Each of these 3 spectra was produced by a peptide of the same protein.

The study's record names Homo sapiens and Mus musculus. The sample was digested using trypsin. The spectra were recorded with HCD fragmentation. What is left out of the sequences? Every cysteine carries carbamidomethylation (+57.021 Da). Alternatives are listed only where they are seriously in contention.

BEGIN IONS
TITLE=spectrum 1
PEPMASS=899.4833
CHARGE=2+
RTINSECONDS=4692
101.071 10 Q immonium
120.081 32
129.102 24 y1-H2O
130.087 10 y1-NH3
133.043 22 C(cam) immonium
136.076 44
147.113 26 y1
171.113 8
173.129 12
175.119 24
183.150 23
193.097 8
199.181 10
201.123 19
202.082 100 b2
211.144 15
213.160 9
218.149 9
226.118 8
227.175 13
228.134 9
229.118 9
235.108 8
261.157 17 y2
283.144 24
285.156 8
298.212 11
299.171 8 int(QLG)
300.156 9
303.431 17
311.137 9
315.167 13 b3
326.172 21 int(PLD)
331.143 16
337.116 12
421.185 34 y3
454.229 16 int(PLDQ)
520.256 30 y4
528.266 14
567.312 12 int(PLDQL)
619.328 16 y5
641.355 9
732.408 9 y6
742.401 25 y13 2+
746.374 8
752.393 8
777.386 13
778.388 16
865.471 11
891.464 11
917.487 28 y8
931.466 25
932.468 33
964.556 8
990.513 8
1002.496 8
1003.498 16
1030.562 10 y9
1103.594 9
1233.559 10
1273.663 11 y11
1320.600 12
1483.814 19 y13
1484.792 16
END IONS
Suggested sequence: SNIPLDQLGQIVVCNK
Confidence: confident
Other possibilities: -

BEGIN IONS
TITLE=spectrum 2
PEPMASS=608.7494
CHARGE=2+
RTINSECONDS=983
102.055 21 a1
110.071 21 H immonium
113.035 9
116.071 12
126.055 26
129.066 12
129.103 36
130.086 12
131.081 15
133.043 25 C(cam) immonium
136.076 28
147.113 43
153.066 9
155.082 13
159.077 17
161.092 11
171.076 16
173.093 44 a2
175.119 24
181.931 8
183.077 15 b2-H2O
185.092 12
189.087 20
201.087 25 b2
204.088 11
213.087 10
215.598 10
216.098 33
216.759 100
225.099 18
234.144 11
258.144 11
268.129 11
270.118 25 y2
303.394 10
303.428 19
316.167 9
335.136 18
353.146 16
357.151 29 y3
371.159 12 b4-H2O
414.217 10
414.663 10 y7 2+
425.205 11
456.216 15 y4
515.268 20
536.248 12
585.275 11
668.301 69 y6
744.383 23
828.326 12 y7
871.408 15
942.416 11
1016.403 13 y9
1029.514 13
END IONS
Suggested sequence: EASTCPDVSHN
Confidence: confident
Other possibilities: -

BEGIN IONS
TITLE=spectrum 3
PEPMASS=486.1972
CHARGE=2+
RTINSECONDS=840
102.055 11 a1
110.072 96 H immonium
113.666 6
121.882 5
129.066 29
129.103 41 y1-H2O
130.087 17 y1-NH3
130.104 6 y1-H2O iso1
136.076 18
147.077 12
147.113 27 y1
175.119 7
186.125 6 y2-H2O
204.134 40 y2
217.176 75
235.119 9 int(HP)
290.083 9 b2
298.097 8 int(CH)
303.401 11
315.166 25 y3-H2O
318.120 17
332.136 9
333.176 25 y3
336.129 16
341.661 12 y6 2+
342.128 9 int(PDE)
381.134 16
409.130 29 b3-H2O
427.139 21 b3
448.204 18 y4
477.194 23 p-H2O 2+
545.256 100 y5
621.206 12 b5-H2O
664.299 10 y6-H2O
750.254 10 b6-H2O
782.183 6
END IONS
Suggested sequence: ECHPDEGK
Confidence: confident
Other possibilities: -

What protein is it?
Mucin-2 (Muc2, Q80Z19, Mus musculus).